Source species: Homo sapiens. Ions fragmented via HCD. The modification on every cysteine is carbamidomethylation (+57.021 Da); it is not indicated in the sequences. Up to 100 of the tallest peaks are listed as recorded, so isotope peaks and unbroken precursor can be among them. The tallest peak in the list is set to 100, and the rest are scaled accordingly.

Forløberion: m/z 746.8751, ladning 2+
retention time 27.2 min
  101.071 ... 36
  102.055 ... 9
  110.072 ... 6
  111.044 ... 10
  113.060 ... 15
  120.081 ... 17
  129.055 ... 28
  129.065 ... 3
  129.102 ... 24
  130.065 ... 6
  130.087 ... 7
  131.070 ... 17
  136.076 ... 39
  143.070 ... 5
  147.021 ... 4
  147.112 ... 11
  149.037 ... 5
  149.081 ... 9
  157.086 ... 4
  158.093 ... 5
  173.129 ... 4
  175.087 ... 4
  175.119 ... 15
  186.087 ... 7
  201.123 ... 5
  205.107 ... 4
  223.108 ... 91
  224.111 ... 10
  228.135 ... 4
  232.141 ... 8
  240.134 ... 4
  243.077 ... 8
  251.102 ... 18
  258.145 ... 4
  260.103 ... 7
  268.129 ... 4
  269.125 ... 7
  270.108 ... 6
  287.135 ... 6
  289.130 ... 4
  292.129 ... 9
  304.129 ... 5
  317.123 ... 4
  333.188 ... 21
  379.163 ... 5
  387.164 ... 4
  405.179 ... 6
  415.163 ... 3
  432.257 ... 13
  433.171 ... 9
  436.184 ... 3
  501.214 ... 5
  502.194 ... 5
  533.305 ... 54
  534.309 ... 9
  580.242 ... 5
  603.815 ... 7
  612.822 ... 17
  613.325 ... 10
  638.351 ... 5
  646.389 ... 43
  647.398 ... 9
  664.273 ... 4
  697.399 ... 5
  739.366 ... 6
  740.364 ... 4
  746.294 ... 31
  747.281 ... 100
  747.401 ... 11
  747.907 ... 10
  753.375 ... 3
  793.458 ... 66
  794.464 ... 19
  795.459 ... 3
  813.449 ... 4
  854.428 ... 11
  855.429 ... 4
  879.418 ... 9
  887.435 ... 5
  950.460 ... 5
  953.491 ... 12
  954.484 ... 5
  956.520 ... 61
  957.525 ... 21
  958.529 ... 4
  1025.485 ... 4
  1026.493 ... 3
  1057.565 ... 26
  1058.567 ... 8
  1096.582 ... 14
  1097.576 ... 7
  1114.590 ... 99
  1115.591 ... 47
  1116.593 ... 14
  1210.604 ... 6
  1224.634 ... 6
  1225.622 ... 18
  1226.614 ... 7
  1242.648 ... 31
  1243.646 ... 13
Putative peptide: SYQGTYFITVTGR
ID confidence: 99%
PTMs: none
Chemical formula: C68H101N17O21
Calculated monoisotopic mass: 1491.7358 Da
Share of listed intensity explained: 64%
Backbone bonds with an ion: 11 of 12
Protein's organism: Homo sapiens
Precursor neutral mass: 1491.736 Da
Stretches of unproven order: S1-Y2
Ions assigned:
101.071 imm(Q)
120.081 imm(F)
136.076 imm(Y)
158.093 y1-NH3
173.129 int TV-CO
175.119 y1
186.087 int QG
201.123 int TV
223.108 a2
224.111 a2 M+1
232.141 y2
240.134 int VTG-H2O
251.102 b2
258.145 int VTG
269.125 int QGT-H2O
287.135 int QGT
292.129 int YQ
333.188 y3
379.163 b3
432.257 y4
436.184 b4
533.305 y5
534.309 y5 M+1
612.822 y11-H2O^2
613.325 y11-H2O^2 M+1
646.389 y6
647.398 y6 M+1
793.458 y7
794.464 y7 M+1
956.520 y8
957.525 y8 M+1
958.529 y8 M+2
1057.565 y9
1058.567 y9 M+1
1096.582 y10-H2O
1114.590 y10
1115.591 y10 M+1
1116.593 y10 M+2
1224.634 y11-H2O
1225.622 y11-NH3
1242.648 y11
1243.646 y11 M+1